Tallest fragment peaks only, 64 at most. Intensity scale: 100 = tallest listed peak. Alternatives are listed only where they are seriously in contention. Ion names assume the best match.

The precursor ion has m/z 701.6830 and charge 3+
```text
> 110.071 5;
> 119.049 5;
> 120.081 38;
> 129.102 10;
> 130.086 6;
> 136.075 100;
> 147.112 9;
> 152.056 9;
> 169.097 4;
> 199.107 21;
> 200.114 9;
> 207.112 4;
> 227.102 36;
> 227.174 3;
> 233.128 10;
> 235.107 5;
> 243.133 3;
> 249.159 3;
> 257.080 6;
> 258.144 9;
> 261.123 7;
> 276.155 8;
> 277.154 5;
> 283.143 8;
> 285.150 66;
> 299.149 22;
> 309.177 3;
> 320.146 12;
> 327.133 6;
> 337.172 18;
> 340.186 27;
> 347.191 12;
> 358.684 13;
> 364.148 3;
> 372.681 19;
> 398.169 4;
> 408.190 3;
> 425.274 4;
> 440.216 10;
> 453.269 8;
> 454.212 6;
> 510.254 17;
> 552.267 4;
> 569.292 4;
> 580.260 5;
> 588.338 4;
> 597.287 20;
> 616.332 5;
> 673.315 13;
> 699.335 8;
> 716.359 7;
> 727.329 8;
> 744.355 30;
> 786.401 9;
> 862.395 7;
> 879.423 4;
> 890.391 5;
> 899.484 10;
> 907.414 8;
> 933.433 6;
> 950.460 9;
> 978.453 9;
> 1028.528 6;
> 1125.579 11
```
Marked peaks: y1 147.112, y2 276.155, y3 347.191, y4 510.254, y5 673.315, y6 786.401, y7 899.484, y8 1028.528, y9 1125.579, b1 200.114, b2 337.172, b4 597.287, b4^2 299.149, b5 744.355, b5^2 372.681, b6 907.414, b6^2 454.212, b7 978.453, y1-H2O 129.102, y1-NH3 130.086, y2-H2O 258.144, b2-NH3 320.146, b4-NH3 580.260, b5-NH3 727.329, b6-NH3 890.391, a2 309.177, a4 569.292, a5 716.359, a6 879.423, a7 950.460, internal AP 169.097, internal PE-CO 199.107, internal YA-CO 207.112, internal PE 227.102, internal LL 227.174, internal PY-CO 233.128, internal YA 235.107, internal EL 243.133, internal LY-CO 249.159, internal PY 261.123, internal LY 277.154, internal YY 327.133, internal PEL 340.186, internal YAE 364.148, internal YYA 398.169, internal PYF 408.190, internal LYY 440.216, internal PELL 453.269, internal PELLY 616.332, imm. H 110.071, imm. F 120.081, imm. Y 136.075
ID: (+43.01)-RHPYFYAPELLYYAEK, very likely
Modifications: carbamylation on the N-terminus
Theoretical neutral mass: 2102.0262 Da
Mass error: +0.5 ppm
Bond coverage: 14 of 15
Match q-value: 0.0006
Order not fixed by the main ion series: P3-Y4

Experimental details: Material from Rattus norvegicus was analysed. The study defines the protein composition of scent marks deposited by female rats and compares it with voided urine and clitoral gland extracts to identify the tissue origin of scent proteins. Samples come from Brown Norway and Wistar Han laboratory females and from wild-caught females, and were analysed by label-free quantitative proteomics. Recorded for this sample: method: nanoLC-MS/MS, data-dependent acquisition, label-free. For digestion, trypsin was used.